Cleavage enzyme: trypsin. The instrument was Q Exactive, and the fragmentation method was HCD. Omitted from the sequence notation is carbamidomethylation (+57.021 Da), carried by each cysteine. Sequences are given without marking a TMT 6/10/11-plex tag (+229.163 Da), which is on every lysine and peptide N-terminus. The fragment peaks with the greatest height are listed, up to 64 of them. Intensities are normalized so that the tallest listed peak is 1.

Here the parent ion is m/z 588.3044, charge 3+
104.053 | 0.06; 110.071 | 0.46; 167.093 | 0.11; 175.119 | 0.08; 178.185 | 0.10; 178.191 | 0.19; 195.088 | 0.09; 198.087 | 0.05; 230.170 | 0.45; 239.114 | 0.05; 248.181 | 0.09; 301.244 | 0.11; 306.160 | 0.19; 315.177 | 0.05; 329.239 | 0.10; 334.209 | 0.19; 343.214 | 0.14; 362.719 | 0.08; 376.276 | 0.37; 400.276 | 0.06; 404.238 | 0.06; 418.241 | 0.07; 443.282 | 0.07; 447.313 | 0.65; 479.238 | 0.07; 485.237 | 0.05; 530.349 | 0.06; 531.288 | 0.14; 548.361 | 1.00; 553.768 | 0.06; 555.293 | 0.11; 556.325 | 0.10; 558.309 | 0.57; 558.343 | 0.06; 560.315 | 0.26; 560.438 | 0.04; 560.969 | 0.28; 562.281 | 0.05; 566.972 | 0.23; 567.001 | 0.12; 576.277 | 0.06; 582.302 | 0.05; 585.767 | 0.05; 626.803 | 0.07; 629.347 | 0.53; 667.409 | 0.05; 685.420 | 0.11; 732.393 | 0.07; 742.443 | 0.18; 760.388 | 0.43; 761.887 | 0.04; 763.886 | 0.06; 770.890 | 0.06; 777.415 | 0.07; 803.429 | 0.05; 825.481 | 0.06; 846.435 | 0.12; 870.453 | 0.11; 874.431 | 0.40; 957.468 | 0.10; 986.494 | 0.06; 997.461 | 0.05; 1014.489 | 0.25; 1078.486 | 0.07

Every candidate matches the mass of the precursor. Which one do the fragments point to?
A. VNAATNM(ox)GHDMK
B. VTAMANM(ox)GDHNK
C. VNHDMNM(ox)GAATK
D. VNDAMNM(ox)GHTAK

Option D, VNDAMNM(ox)GHTAK.

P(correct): 99%
Ion assignments:
| m/z | ion |
|---|---|
| 104.053 | imm(M) |
| 110.071 | imm(H) |
| 167.093 | int(GH-CO) |
| 195.088 | int(GH) |
| 230.170 | whole tag |
| 239.114 | int(HT) |
| 301.244 | a(1) |
| 329.239 | b(1) |
| 334.209 | y(4)-H2O++ |
| 343.214 | y(4)++ |
| 362.719 | y(5)-H2O++ |
| 376.276 | y(1) |
| 443.282 | b(2) |
| 447.313 | y(2) |
| 530.349 | y(3)-H2O |
| 548.361 | y(3) |
| 558.309 | b(3) |
| 566.972 | parent-CH4SO+++ |
| 582.302 | parent-H2O+++ |
| 629.347 | b(4) |
| 667.409 | y(4)-H2O |
| 685.420 | y(4) |
| 732.393 | a(5) |
| 742.443 | y(5) |
| 760.388 | b(5) |
| 825.481 | y(6)-CH4SO |
| 846.435 | a(6) |
| 874.431 | b(6) |
| 957.468 | b(7)-CH4SO |
| 986.494 | y(7)-NH3 |
| 1014.489 | b(8)-CH4SO |
| 1078.486 | b(8) |